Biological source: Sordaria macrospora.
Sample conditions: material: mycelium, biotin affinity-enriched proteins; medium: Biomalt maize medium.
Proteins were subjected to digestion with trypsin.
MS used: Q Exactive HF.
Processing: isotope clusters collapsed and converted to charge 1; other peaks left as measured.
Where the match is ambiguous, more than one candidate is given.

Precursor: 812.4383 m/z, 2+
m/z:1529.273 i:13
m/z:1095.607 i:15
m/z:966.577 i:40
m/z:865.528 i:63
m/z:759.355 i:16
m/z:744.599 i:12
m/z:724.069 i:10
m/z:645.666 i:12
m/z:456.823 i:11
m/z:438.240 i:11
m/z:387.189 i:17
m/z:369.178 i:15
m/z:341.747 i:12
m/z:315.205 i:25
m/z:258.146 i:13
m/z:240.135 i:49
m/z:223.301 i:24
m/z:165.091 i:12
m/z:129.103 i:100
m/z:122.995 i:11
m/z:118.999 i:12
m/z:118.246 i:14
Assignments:
  129.103 y1-H2O
  240.135 b2-H2O
  258.146 b2
  315.205 y3
  369.178 b3-H2O
  387.189 b3
  759.355 b7
  865.528 y8
  966.577 y9
Matches:
1. KEEAAETPVRPTPAK (good)
Formula: C70H118N20O24 | Theoretical neutral mass: 1622.8628 Da | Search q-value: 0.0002